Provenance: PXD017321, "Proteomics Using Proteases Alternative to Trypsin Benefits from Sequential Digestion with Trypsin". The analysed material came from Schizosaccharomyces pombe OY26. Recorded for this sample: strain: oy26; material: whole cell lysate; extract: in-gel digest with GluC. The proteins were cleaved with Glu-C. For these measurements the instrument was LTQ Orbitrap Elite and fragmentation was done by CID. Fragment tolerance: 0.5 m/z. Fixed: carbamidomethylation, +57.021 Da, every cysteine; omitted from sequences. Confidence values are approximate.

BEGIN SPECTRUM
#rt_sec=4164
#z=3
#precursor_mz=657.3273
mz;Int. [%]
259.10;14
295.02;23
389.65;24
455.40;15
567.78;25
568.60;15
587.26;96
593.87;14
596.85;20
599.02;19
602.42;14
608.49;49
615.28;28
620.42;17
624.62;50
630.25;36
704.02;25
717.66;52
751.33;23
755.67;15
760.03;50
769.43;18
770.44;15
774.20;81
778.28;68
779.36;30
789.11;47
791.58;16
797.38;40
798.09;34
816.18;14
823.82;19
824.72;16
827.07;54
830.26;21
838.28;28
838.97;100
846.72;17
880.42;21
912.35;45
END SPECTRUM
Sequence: YCKRAVPMKIWIEM[Oxidation]E
Confidence in the match: 99%
Runners-up: n/a
Molecular formula: C88H140N22O23S3
Precursor mass error: -1.2 ppm
Explained intensity: 45%
Backbone bonds with an ion: 9 of 14
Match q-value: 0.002
Measured neutral mass: 1968.960 Da
Fragment matches:
m/z 295.02: y2
m/z 389.65: b6(2+)
m/z 567.78: b9(2+)
m/z 596.85: y9(2+)
m/z 608.49: b14(3+) or b4
m/z 615.28: b10-H2O(2+)
m/z 624.62: b10(2+)
m/z 717.66: b11(2+)
m/z 760.03: y12(2+)
m/z 774.20: b12(2+)
m/z 778.28: b6
m/z 779.36: b6 13C
m/z 823.82: y13(2+)
m/z 838.28: b13(2+)
m/z 912.35: b14(2+)